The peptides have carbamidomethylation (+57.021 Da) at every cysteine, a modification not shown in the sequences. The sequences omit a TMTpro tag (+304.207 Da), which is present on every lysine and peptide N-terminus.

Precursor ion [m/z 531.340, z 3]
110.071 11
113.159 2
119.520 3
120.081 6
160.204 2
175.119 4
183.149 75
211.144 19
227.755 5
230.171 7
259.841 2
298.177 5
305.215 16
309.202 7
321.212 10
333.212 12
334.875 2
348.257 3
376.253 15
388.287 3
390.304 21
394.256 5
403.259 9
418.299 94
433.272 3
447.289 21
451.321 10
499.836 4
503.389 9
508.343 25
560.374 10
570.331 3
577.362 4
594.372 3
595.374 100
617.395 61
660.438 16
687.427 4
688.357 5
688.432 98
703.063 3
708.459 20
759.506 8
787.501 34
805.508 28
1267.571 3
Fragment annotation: 451.32 y1 | 508.34 y2 | 595.37 y3 | 708.46 y4 | 805.51 y5 | 403.26 y5^2 | 376.25 b1 | 447.29 b2 | 560.37 b3 | 617.40 b4 | 688.43 b5 | 787.50 b6 | 577.36 y3-18 | 394.26 y5-18^2 | 348.26 a1 | 660.44 a5 | 759.51 a6 | 183.15 PI-28 internal | 211.14 PI internal | 298.18 PIS internal | 305.22 whole tag
Best match: AALGAVPISGK, 0.99
Chemical formula: C60[13C]14H128N14[15N]4O19
Theoretical neutral mass: 1590.9954 Da
Explained intensity: 72%
Bonds covered: 10 of 10
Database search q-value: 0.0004
Source protein: Tyrosine-protein kinase ABL2 (ABL2, P42684)
Organism: Homo sapiens
Precursor neutral mass: 1590.998 Da
Order taken from the database: none

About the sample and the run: Organism of origin: Homo sapiens. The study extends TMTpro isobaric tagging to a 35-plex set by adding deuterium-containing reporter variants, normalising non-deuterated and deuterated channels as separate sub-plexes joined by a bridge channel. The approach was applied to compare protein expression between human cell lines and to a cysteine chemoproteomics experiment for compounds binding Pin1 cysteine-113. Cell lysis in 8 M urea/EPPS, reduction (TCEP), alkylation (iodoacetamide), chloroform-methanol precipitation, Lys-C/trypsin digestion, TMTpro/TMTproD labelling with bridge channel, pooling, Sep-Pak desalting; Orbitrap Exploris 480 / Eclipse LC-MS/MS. Proteolysis was carried out with trypsin. Peptides were fragmented with HCD.